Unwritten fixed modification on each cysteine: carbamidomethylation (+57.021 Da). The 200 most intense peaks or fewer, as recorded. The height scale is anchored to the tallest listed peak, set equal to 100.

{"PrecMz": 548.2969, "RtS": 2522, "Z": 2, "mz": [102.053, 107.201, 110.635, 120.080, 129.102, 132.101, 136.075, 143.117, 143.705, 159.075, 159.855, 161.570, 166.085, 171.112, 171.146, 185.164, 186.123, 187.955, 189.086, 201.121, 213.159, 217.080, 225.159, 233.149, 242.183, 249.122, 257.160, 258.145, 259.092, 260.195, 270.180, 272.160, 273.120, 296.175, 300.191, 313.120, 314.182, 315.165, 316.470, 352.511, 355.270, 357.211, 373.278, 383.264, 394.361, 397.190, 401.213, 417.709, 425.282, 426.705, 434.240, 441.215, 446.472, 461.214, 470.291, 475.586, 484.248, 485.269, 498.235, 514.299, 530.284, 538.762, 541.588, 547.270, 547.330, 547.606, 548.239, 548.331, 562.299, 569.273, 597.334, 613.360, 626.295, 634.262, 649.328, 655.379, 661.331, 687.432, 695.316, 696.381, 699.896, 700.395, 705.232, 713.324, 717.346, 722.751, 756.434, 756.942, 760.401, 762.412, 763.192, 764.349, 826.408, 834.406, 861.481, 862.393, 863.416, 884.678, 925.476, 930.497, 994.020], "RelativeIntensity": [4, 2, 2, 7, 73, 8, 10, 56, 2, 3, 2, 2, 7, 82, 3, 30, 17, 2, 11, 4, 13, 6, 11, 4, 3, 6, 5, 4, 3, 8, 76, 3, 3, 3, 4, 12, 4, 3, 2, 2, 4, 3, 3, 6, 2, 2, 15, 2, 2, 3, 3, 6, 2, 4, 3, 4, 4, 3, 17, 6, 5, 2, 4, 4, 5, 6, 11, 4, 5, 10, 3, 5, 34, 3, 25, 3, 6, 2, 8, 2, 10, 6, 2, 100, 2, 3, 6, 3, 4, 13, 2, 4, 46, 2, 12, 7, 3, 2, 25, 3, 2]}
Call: AVVISGAGKM[Oxidation]F (near certain)
Error: -0.2 ppm | Intensity explained: 66% | Backbone bonds with an ion: 9 of 10 | Organism: Homo sapiens
Explained peaks:
immonium F 120.080
a2 143.117
y1 166.085
b2 171.112
int VI-CO 185.164
int GK 186.123
int IS 201.121
int VI 213.159
a3 242.183
y2-CH4SO 249.122
int AGK 257.160
int ISG 258.145
b3 270.180
int SGAG 273.120
int VIS 300.191
y2 313.120
int GAGK 314.182
a4 355.270
int VISG 357.211
b4 383.264
y4-CH4SO 434.240
y3 441.215
b5 470.291
y4 498.235
y6-CH4SO 562.299
y5 569.273
y6 626.295
y7-CH4SO 649.328
b8 655.379
y7-H2O 695.316
y7 713.324
y8-CH4SO 762.412
y8 826.408
y9-CH4SO 861.481
y9 925.476
b10 930.497

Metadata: This sample is of Homo sapiens origin. The spectra were recorded with HCD fragmentation.